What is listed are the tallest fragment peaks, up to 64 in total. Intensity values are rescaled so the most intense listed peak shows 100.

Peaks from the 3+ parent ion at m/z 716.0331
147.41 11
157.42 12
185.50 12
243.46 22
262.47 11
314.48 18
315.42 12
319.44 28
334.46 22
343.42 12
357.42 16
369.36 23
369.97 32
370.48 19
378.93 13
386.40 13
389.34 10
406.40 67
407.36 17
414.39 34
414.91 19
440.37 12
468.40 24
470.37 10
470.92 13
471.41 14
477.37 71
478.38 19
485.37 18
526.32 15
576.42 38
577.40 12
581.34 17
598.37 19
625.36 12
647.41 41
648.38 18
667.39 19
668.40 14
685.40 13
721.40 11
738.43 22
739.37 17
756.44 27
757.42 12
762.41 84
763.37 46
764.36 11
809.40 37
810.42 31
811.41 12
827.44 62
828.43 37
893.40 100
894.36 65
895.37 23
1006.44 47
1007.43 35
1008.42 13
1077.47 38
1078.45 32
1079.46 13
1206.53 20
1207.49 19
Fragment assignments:
147.41 → y1 +K
319.44 → y3 +GD
406.40 → y4 +S
477.37 → y5 +A
576.42 → y6 +V
647.41 → y7 +A
762.41 → y8 +D
893.40 → y9 +M
1006.44 → y10 +I
1077.47 → y11 +A
1206.53 → y12 +E
386.40 → b4
485.37 → b5 +V
598.37 → b6 +L
685.40 → b7 +S
756.44 → b8 +A
827.44 → b9 +A
581.34 → b6-NH3
667.39 → b7-H2O
738.43 → b8-H2O
809.40 → b9-H2O
526.32 → b11-H2O^2
407.36 → y4 isotope
478.38 → y5 isotope
577.40 → y6 isotope
648.38 → y7 isotope
757.42 → b8 isotope
763.37 → y8 isotope
828.43 → b9 isotope
894.36 → y9 isotope
1007.43 → y10 isotope
1078.45 → y11 isotope
1207.49 → y12 isotope
Candidates, best first:
  QADAVLSAALEAIMDAVASGDK: 90%
Theoretical neutral mass: 2145.0623 Da
Precursor error: +7.0 ppm
Matched intensity: 69%
Backbone bonds with an ion: 17 of 21
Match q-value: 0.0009
Source protein: Bacterial nucleoid protein Hbs (Tery_1610, Q115D5)
Order not shown by the fragments: Q1-A4, G20-D21

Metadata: The sample was sourced from Trichodesmium erythraeum IMS101. The sample: strain: IMS101. Digested with trypsin. Which instrument? Orbitrap Fusion. Fragments were measured at unit resolution, so match them within 0.5 m/z.